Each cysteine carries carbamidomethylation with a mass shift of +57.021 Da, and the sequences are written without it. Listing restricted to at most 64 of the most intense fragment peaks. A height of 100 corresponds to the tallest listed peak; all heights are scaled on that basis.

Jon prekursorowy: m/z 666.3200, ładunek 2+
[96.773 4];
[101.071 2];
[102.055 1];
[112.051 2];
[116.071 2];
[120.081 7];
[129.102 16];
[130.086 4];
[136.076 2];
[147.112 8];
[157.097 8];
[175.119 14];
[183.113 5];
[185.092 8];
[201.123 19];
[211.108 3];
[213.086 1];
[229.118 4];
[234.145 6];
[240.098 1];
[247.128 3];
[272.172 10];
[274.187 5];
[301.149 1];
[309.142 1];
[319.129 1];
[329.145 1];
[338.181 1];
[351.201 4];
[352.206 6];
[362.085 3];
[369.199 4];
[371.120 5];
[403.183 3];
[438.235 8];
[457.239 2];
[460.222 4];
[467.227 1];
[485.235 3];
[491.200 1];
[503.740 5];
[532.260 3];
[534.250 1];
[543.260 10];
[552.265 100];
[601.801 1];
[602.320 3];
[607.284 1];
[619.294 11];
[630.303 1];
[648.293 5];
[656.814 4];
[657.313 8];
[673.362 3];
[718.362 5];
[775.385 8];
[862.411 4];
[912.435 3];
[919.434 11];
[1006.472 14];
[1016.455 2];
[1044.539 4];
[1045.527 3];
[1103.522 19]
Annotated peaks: 102.055 a1 | 129.102 int GV-CO | 136.076 Y immonium | 157.097 int GV | 175.119 y1 | 185.092 int PS | 201.123 a2 | 211.108 b2-H2O | 229.118 b2 | 301.149 int GSGV | 329.145 int PSGS | 369.199 y3 | 460.222 y9^2+ | 485.235 int PSGSGV | 503.740 y10^2+ | 532.260 y4 | 543.260 y11-H2O^2+ | 552.265 y11^2+ | 601.801 y12^2+ | 619.294 y5 | 657.313 precursor-H2O^2+ | 718.362 y6 | 775.385 y7 | 862.411 y8 | 919.434 y9 | 1006.472 y10 | 1103.522 y11
Candidate: EVPSGSGVSYGHR
Confidence: 0.99
Close rivals: none close
PTMs: none
Mass error: -0.8 ppm
Share of listed intensity explained: 69%
Backbone bonds with an ion: 11 of 12
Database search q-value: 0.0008
Observed mass: 1330.625 Da
Order not shown by the fragments: G11-H12

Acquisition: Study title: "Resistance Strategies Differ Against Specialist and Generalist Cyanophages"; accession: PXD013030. Sample details: organism: Synechococcus; treatment: cyanophage infection. Peptides were generated by digestion with trypsin. Fragmentation by HCD; spectra measured on Q Exactive.